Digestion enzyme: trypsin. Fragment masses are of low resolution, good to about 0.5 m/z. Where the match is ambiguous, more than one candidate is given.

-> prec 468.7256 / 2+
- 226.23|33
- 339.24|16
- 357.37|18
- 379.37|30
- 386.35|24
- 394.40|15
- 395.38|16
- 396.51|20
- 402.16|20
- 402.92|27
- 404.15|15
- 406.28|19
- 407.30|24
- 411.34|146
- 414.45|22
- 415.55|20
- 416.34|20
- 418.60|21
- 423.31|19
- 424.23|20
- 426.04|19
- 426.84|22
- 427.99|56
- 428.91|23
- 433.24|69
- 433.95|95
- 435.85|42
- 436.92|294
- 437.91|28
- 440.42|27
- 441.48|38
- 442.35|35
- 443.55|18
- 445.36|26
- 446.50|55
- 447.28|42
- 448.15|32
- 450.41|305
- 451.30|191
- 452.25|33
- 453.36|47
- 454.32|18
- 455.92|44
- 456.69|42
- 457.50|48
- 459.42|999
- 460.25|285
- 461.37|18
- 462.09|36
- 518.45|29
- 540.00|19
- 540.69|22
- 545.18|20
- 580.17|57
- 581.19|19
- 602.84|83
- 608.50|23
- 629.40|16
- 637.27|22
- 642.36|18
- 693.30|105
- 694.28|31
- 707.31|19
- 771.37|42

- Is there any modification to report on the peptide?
  Yes, report oxidation on M7.

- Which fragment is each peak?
  424.23	y3 +EEM[Oxidation]
580.17	y4 +R
693.30	y5 +L
411.34	y6 2+ +K
771.37	b6
226.23	b2-H2O
459.42	parent-H2O 2+
581.19	y4 M+1
694.28	y5 M+1

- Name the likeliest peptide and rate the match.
  DKLREEM[Oxidation]
ID confidence: near certain

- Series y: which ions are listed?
  y3, y4, y5 and y6.